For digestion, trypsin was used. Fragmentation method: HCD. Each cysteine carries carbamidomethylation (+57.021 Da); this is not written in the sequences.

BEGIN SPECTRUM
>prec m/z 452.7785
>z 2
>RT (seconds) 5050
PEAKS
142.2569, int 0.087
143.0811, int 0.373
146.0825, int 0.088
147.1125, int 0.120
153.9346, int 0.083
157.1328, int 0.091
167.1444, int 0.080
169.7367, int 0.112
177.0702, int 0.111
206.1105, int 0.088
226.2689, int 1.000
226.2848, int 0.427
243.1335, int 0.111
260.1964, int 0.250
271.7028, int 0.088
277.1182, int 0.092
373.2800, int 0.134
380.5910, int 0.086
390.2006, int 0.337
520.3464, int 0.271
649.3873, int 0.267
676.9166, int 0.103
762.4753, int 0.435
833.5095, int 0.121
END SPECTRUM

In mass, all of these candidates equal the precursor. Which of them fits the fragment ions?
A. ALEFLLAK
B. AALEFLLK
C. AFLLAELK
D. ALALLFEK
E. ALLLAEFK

B, which is AALEFLLK.

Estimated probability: 0.99
Assigned peaks:
b2	143.0811
y1	147.1125
y2	260.1964
y3	373.2800
int LEF	390.2006
y4	520.3464
y5	649.3873
y6	762.4753
y7	833.5095